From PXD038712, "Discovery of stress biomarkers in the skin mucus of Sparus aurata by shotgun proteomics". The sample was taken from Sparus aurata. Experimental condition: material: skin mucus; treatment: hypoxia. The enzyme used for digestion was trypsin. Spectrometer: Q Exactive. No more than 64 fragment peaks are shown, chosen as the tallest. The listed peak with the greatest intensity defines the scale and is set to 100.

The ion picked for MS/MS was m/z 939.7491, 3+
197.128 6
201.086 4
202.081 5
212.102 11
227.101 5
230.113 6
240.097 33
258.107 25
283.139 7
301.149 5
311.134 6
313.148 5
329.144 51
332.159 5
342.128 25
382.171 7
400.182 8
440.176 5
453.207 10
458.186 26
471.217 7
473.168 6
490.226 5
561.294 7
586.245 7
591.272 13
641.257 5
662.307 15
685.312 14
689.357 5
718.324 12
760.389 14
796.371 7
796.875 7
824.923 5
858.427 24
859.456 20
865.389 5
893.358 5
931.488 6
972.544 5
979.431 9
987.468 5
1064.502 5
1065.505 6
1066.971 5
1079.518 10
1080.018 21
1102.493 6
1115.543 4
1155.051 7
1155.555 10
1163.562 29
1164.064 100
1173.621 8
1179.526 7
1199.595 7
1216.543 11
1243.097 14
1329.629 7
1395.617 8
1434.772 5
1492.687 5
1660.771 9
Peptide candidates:
1. [Acetyl]-SQAEQVPEDMPAYLNDEPVATDNNK (0.90)
Mods: acetylation on the N-terminus | Monoisotopic mass: 2816.2447 Da | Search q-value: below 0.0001 | Source protein: Transmembrane protein 263 (TMEM263, A0A671XP41) | Neutral mass: 2816.225 Da | Order not shown by the fragments: S1-Q2, P7-M10, P11-A12, P18-V19, D22-K25
Labelled peaks:
  230.113 a2
  240.097 b2-H2O
  258.107 b2
  301.149 a3
  311.134 b3-H2O
  329.144 b3
  332.159 int(PAY)
  342.128 int(PED)
  440.176 b4-H2O
  458.186 b4
  473.168 int(PEDM)
  490.226 y4
  586.245 b5
  591.272 y5
  641.257 int(PEDMPA)
  662.307 y6
  685.312 b6
  858.427 y8
  987.468 y9
  1066.971 y19++
  1102.493 y10
  1216.543 y11
  1329.629 y12
  1492.687 y13
  1660.771 y15